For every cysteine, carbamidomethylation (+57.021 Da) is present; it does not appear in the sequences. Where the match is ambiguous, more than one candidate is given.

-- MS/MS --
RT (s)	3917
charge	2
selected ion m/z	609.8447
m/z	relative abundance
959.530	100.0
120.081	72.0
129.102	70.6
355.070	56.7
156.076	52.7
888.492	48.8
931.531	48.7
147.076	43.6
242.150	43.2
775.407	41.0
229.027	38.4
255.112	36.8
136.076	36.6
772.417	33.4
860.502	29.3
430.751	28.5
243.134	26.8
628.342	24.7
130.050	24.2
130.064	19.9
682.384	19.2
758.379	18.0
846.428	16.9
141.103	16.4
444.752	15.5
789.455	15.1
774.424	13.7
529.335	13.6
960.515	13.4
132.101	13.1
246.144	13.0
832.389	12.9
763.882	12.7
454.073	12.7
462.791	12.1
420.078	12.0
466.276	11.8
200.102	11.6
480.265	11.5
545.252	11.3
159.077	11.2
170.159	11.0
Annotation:
ion	m/z
y(1)	132.101
b(5)	628.342
b(6)	775.407
b(7)	888.492
b(7)++	444.752
b(8)	959.530
b(8)++	480.265
y(2)-H2O	242.150
y(2)-NH3	243.134
b(6)-NH3	758.379
a(7)	860.502
a(8)	931.531
F immonium	120.081
ID: KRDVEFLAQL
ID confidence: 0.99
PTMs: none; Elemental formula: C55H91N15O16; Theoretical neutral mass: 1217.6768 Da; Error: -1.6 ppm; Explained intensity: 42%; Bonds covered: 5 of 9; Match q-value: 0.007; Source protein: Phosphatidylinositol 5-phosphate 4-kinase type-2 beta (PIP4K2B, P78356); Position in protein: 265-274; Organism: Homo sapiens

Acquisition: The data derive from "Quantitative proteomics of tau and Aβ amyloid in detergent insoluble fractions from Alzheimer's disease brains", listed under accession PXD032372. Taxon: Homo sapiens. Sample conditions: material: frontal cortex; clinical group: Alzheimer's disease. Protease: Lys-N. Fragmentation was carried out by HCD, with Orbitrap Eclipse as the instrument.